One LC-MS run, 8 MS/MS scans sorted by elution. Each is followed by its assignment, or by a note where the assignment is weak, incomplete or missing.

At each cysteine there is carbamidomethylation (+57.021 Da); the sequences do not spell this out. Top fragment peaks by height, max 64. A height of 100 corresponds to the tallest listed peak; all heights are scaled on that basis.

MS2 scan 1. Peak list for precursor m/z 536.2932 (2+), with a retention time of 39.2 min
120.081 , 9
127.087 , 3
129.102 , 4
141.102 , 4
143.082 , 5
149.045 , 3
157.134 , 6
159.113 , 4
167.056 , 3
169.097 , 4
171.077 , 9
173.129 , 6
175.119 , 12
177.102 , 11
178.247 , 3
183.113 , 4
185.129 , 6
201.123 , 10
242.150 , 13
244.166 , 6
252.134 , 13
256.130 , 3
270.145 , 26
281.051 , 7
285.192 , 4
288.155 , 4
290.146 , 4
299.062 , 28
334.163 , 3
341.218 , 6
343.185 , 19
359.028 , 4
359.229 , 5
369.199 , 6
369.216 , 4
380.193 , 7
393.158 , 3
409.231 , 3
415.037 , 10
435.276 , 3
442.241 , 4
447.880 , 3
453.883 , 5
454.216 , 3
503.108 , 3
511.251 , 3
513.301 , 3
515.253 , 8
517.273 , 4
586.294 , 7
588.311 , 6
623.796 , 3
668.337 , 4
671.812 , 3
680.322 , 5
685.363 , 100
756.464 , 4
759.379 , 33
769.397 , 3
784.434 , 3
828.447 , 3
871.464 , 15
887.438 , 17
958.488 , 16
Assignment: ISSVPAINN(deam)R
Estimated probability: 0.95
Molecular formula: C45H78N14O16
Calculated monoisotopic mass: 1070.5720 Da
Protein match: Prolargin (PRELP, P51888)
Position in protein: 303-312
Taxon: Homo sapiens
Annotated peaks: 685.363 [y(6)]; 270.145 [b(3)-H2O]; 343.185 [y(6)++]; 958.488 [y(9)]; 871.464 [y(8)]; 175.119 [y(1)]; 201.123 [b(2)]; 157.134 [internal AI-CO]; 173.129 [a(2)]; 185.129 [internal AI]; 588.311 [y(5)]; 288.155 [b(3)]; 141.102 [internal PA-CO]; 668.337 [y(6)-NH3]; 517.273 [y(4)]; 183.113 [b(2)-H2O]; 369.216 [b(4)-H2O]; 169.097 [internal PA]; 290.146 [y(2)]; 784.434 [y(7)]; 511.251 [internal PAINN(deam)]

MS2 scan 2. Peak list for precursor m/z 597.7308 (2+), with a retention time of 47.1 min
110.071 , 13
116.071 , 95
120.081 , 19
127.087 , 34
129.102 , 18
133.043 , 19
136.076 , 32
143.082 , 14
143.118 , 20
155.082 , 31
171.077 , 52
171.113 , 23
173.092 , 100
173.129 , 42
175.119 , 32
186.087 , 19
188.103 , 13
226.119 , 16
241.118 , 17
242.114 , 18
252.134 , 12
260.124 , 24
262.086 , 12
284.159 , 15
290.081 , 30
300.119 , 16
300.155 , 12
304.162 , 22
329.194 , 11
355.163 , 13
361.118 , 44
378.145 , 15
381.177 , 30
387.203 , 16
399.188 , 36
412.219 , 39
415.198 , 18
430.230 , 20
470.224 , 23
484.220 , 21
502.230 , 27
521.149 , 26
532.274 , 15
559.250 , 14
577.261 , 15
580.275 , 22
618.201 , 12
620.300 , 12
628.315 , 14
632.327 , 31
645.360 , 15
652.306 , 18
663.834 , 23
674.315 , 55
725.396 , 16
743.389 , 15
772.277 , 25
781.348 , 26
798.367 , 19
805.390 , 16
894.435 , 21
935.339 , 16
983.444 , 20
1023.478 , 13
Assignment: CEACPPGYSGP
Estimated probability: 0.99
Molecular formula: C49H71N13O18S2
Calculated monoisotopic mass: 1193.4481 Da
Protein match: Cartilage oligomeric matrix protein (COMP, P49747)
Position in protein: 151-161
Taxon: Homo sapiens
Annotated peaks: 173.092 [y(2)]; 116.071 [y(1)]; 674.315 [y(7)]; 361.118 [b(3)]; 136.076 [Y immonium]; 155.082 [y(2)-H2O]; 290.081 [b(2)]; 502.230 [internal PPGYS]; 521.149 [b(4)]; 772.277 [b(7)]; 260.124 [y(3)]; 133.043 [a(1)]; 415.198 [internal PPGY]; 242.114 [y(3)-H2O]; 935.339 [b(8)]; 577.261 [y(6)]; 559.250 [y(6)-H2O]; 262.086 [a(2)]; 618.201 [b(5)]; 252.134 [internal PPG]

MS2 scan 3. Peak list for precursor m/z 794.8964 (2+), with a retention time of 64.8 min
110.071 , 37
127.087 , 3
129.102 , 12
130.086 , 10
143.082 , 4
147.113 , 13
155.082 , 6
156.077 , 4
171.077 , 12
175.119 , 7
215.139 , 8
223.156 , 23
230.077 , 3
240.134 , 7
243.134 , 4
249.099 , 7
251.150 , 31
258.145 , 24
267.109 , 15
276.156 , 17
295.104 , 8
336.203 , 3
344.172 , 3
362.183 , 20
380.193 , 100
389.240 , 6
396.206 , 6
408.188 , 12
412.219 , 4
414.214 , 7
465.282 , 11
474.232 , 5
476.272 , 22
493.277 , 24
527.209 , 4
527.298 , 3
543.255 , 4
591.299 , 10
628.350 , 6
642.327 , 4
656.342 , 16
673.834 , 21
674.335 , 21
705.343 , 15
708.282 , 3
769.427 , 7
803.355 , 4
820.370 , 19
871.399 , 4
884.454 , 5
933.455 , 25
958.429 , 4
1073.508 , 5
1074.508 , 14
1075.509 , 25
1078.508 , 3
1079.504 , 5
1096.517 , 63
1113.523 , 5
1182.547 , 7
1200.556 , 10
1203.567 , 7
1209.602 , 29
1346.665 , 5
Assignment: LEHLYLN(deam)NN(deam)SIEK
Estimated probability: 0.98
Molecular formula: C70H109N17O25
Calculated monoisotopic mass: 1587.7781 Da
Protein match: Prolargin (PRELP, P51888)
Position in protein: 313-325
Taxon: Homo sapiens
Annotated peaks: 380.193 [b(3)]; 1096.517 [y(9)]; 110.071 [H immonium]; 251.150 [internal HL]; 1209.602 [y(10)]; 933.455 [y(8)]; 493.277 [b(4)]; 258.145 [y(2)-H2O]; 223.156 [internal HL-CO]; 476.272 [y(4)]; 674.335 [y(11)++ isotope]; 673.834 [y(11)++]; 362.183 [b(3)-H2O]; 820.370 [y(7)]; 276.156 [y(2)]; 656.342 [b(5)]; 705.343 [y(6)]; 267.109 [internal EH]; 147.113 [y(1)]; 129.102 [y(1)-H2O]; 465.282 [a(4)]; 591.299 [y(5)]; 1200.556 [b(10)]; 130.086 [y(1)-NH3]; 215.139 [a(2)]; 1182.547 [b(10)-H2O]; 769.427 [b(6)]; 249.099 [internal EH-H2O]; 414.214 [internal HLY]; 628.350 [a(5)]; 389.240 [y(3)]; 884.454 [b(7)]; 1113.523 [b(9)]; 1346.665 [y(11)]; 243.134 [b(2)]; 543.255 [internal EHLY]; 1078.508 [y(9)-H2O]; 230.077 [internal N(deam)N]; 527.298 [internal HLYL]; 344.172 [y(6)-H2O++]

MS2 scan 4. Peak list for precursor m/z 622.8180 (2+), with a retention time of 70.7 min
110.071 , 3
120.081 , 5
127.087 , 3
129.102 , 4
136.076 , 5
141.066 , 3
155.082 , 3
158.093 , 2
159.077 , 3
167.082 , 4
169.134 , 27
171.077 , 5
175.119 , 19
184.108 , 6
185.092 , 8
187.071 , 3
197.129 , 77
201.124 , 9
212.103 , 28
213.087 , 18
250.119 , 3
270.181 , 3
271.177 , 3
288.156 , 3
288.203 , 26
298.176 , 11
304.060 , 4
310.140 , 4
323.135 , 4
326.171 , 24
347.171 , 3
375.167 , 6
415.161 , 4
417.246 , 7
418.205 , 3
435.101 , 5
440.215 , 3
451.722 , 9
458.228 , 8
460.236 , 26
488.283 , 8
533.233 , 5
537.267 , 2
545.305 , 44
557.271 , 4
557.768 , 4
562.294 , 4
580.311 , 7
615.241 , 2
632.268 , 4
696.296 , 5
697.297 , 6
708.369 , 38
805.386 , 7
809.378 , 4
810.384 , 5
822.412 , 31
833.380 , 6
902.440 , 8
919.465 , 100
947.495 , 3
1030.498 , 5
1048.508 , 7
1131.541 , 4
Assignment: (+26)-LGEPNYGAEIR
Estimated probability: 0.80
Annotated peaks: 919.465 [y(8)]; 197.129 [b(2)]; 545.305 [y(5)]; 708.369 [y(6)]; 822.412 [y(7)]; 212.103 [internal PN]; 169.134 [a(2)]; 460.236 [y(8)++]; 288.203 [y(2)]; 326.171 [b(3)]; 175.119 [y(1)]; 298.176 [a(3)]; 451.722 [y(8)-NH3++]; 488.283 [y(4)]; 902.440 [y(8)-NH3]; 805.386 [y(7)-NH3]; 1048.508 [y(9)]; 417.246 [y(3)]; 375.167 [internal PNY]; 184.108 [internal PN-CO]; 810.384 [b(8)-H2O]; 136.076 [Y immonium]; 1030.498 [y(9)-H2O]; 632.268 [internal PNYGAE]; 271.177 [y(2)-NH3]; 159.077 [internal GE-CO]; 187.071 [internal GE]; 158.093 [y(1)-NH3]; 537.267 [b(5)]

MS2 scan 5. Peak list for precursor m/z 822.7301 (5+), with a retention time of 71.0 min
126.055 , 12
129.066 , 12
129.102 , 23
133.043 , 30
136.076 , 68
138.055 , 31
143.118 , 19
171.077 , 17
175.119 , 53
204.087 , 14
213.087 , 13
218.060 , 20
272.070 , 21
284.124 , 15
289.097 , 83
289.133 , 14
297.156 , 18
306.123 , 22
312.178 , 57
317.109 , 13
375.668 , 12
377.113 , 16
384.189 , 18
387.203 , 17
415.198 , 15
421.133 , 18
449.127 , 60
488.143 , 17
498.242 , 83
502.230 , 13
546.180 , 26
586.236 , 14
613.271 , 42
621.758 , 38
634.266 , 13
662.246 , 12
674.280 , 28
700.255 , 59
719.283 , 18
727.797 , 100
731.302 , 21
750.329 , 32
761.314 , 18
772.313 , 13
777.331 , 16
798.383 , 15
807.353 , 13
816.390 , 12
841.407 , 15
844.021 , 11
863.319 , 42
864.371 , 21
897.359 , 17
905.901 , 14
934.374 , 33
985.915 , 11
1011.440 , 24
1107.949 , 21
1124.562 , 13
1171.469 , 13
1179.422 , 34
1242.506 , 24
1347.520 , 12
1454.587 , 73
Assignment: CGACPPGYSGN(deam)GIQCTDVDECKEVPDACFNHN(deam)GEHR
Estimated probability: 0.90
Molecular formula: C165H245N51O63S5
Calculated monoisotopic mass: 4108.6139 Da
Protein match: Thrombospondin-1 (THBS1, P07996)
Position in protein: 572-607
Taxon: Homo sapiens
Annotated peaks: 727.797 [y(12)++]; 289.097 [b(3)]; 498.242 [y(4)]; 1454.587 [y(12)]; 136.076 [Y immonium]; 449.127 [b(4)]; 700.255 [b(7)]; 312.178 [y(2)]; 175.119 [y(1)]; 863.319 [b(8)]; 613.271 [y(5)]; 621.758 [y(10)++]; 1179.422 [b(12)]; 750.329 [y(6)]; 133.043 [a(1)]; 546.180 [b(5)]; 1011.440 [y(8)]; 1242.506 [y(10)]; 864.371 [y(7)]; 1107.949 [y(18)++]; 218.060 [b(2)]; 719.283 [y(12)-NH3++]; 421.133 [a(4)]; 897.359 [y(22)+++]; 777.331 [y(13)++]; 377.113 [internal CTD]; 284.124 [internal PDA]; 415.198 [internal PPGY]; 586.236 [y(9)++]; 905.901 [y(15)++]; 289.133 [internal CK]; 502.230 [internal PPGYS]; 317.109 [internal SGN(deam)G]; 213.087 [internal PD]; 1171.469 [y(9)]; 129.066 [internal GA]; 375.668 [y(6)++]; 844.021 [y(21)+++]; 985.915 [y(16)++]

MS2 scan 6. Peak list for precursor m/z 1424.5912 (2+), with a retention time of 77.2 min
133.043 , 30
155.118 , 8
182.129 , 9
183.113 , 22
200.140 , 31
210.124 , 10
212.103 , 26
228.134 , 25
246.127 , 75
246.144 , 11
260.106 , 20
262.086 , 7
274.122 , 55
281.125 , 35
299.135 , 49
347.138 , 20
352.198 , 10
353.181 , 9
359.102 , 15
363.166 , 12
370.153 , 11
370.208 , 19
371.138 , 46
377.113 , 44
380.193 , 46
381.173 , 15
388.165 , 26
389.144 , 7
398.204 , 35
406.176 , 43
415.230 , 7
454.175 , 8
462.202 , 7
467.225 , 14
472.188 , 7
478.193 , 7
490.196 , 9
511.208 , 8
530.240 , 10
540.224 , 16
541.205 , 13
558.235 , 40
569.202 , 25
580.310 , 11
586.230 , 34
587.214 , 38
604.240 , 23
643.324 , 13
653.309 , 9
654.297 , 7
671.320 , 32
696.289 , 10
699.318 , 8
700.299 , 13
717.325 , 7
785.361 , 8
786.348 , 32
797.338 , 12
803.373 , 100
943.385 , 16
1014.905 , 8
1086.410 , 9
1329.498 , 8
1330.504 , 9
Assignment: QVCTDINECETGQHNCVPNSVCIN
Estimated probability: 0.90
Molecular formula: C111H178N36O44S4
Calculated monoisotopic mass: 2847.1680 Da
Protein match: Cartilage oligomeric matrix protein (COMP, P49747)
Position in protein: 176-199
Taxon: Homo sapiens
Annotated peaks: 803.373 [y(7)]; 299.135 [internal PNS]; 371.138 [b(3)-NH3]; 377.113 [internal CTD]; 406.176 [y(3)]; 558.235 [internal PNSVC]; 587.214 [b(5)-NH3]; 398.204 [internal VPNS]; 281.125 [internal PNS-H2O]; 586.230 [b(5)-H2O]; 786.348 [y(7)-NH3]; 671.320 [internal PNSVCI]; 200.140 [a(2)]; 133.043 [C(cam) immonium]; 388.165 [b(3)]; 228.134 [b(2)]; 604.240 [b(5)]; 347.138 [internal SVC]; 943.385 [b(8)-NH3]; 359.102 [internal CTD-H2O]; 700.299 [b(6)-NH3]; 370.153 [b(3)-H2O]; 246.144 [y(2)]; 210.124 [b(2)-H2O]; 490.196 [internal CTDI]; 699.318 [b(6)-H2O]; 1014.905 [b(17)-NH3++]; 511.208 [internal HNCV]; 785.361 [y(7)-H2O]; 717.325 [b(6)]; 472.188 [b(4)-NH3]

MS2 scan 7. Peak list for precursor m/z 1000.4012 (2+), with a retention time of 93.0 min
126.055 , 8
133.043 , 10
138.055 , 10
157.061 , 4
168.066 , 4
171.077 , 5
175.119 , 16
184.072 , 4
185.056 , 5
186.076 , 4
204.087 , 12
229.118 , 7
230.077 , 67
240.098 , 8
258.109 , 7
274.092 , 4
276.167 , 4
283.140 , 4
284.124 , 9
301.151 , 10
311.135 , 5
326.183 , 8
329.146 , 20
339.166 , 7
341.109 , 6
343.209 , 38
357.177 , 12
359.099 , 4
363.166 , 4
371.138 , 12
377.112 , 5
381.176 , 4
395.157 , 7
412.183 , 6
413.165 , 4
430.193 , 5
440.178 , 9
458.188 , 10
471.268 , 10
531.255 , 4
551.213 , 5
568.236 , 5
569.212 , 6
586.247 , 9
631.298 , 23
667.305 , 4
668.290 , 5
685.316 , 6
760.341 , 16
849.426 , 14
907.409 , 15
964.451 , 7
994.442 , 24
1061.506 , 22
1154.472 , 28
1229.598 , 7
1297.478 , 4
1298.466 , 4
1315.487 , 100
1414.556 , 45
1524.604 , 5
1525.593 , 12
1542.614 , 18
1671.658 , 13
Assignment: NN(deam)VEQVCCSFECQ(deam)PAR
Estimated probability: 0.30
Runners-up: NN(deam)VEQVCCSFECQPAR via the M+1 peak, probability 0.20; N(deam)NVEQ(deam)VCCSFECQPAR, probability 0.20; NN(deam)VEQ(deam)VCCSFECQPAR, probability 0.10
Protein match: Collagen alpha-1(VI) chain (COL6A1, P12109)
Position in protein: 241-256
Taxon: Homo sapiens
Annotated peaks for the first candidate: 1315.487 [y(10)]; 230.077 [b(2)]; 1414.556 [y(11)]; 343.209 [y(3)]; 329.146 [b(3)]; 1542.614 [y(12)]; 175.119 [y(1)]; 1671.658 [y(13)]; 357.177 [internal VEQ]; 1525.593 [y(12)-NH3]; 458.188 [b(4)]; 133.043 [C(cam) immonium]; 301.151 [a(3)]; 440.178 [b(4)-H2O]; 586.247 [b(5)]; 240.098 [internal EQ-H2O]; 326.183 [y(3)-NH3]; 229.118 [internal VE]; 258.109 [internal EQ]; 339.166 [internal VEQ-H2O]; 685.316 [b(6)]; 1524.604 [y(12)-H2O]; 430.193 [a(4)]; 668.290 [b(6)-NH3]; 568.236 [b(5)-H2O]; 311.135 [b(3)-H2O]; 1298.466 [y(10)-NH3]; 1297.478 [y(10)-H2O]; 667.305 [b(6)-H2O]

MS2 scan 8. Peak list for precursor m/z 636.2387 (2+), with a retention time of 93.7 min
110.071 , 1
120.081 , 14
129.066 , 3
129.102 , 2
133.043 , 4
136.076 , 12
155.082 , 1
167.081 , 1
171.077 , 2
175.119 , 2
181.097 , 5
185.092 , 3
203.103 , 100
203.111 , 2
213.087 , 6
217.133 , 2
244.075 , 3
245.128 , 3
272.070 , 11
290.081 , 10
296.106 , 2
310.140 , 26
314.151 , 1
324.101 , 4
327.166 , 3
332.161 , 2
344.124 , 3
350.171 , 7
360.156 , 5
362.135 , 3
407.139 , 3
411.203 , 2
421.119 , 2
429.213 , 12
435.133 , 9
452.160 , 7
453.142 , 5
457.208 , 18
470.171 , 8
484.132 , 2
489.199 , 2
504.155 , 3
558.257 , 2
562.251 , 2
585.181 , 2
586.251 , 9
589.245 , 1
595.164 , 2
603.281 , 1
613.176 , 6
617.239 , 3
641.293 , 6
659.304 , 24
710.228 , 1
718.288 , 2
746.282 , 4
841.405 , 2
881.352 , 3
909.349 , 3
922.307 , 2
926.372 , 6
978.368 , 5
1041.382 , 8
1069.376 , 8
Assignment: ECYCPPDFPS
Estimated probability: 0.99
Molecular formula: C55H74N12O19S2
Calculated monoisotopic mass: 1270.4635 Da
Protein match: Prolargin (PRELP, P51888)
Position in protein: 76-85
Taxon: Homo sapiens
Annotated peaks: 203.103 [y(2)]; 310.140 [internal PPD]; 659.304 [y(6)]; 457.208 [internal PPDF]; 120.081 [F immonium]; 136.076 [Y immonium]; 272.070 [b(2)-H2O]; 290.081 [b(2)]; 435.133 [b(3)-H2O]; 1069.376 [b(8)]; 1041.382 [a(8)]; 470.171 [internal CPPD]; 350.171 [y(3)]; 613.176 [b(4)]; 213.087 [internal PD]; 641.293 [y(6)-H2O]; 360.156 [internal PDF]; 453.142 [b(3)]; 133.043 [C(cam) immonium]; 324.101 [internal CY]; 185.092 [y(2)-H2O]; 245.128 [internal FP]; 562.251 [y(5)]; 332.161 [y(3)-H2O]; 217.133 [internal FP-CO]; 484.132 [internal CYC]; 595.164 [b(4)-H2O]; 585.181 [a(4)]; 296.106 [internal CY-CO]; 922.307 [b(7)]; 710.228 [b(5)]

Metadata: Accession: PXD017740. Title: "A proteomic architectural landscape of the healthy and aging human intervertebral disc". The analysed material came from Homo sapiens. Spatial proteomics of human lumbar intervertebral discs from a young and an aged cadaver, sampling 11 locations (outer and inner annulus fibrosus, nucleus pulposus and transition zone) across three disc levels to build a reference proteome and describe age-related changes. Sample details: material: intervertebral disc; extract: 4M guanidine hydrochloride extract, tryptic peptides; fraction: high pH reversed-phase fraction 2. The digesting enzyme was trypsin. Note that the data were acquired on Orbitrap Fusion Lumos with HCD fragmentation.